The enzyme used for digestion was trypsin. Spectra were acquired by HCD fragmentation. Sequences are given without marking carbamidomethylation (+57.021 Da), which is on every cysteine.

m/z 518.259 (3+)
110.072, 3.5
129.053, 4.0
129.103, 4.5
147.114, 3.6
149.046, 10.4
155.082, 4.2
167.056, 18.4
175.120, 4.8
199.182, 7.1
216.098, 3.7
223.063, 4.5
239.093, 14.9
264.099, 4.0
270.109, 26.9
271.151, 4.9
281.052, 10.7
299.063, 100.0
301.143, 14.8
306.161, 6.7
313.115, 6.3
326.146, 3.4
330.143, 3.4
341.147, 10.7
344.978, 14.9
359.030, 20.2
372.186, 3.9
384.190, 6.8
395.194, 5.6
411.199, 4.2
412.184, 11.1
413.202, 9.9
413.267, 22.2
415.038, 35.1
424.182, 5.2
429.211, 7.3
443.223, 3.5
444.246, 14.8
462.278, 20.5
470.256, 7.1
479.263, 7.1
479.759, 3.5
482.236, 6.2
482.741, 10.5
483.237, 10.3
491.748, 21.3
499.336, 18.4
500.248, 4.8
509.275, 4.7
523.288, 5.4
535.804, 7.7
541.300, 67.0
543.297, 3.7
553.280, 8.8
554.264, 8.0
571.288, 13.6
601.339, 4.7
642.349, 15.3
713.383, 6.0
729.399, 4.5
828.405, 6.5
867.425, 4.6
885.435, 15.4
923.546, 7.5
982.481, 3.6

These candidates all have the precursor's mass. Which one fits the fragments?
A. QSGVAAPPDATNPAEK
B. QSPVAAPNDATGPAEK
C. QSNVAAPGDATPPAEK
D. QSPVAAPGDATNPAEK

Final answer: C, QSNVAAPGDATPPAEK. Matched ions (b and y): 5 for A, 5 for B, 16 for C and 5 for D.

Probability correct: 99%
Peaks accounted for:
129.103  y(1)-H2O
147.114  y(1)
216.098  b(2)
270.109  int. PGD
271.151  y(5)^2
313.115  b(3)-NH3
330.143  b(3)
341.147  int. APGD
372.186  int. SNVA
395.194  int. PPAE
411.199  b(4)-H2O
412.184  b(4)-NH3
429.211  b(4)
443.223  y(9)^2
444.246  y(4)
482.236  b(5)-H2O
482.741  y(10)-H2O^2
483.237  y(10)-NH3^2
491.748  y(10)^2
500.248  b(5)
523.288  y(5)-H2O
541.300  y(5)
553.280  b(6)-H2O
554.264  b(6)-NH3
571.288  b(6)
642.349  y(6)
713.383  y(7)
828.405  y(8)
867.425  y(9)-H2O
885.435  y(9)
982.481  y(10)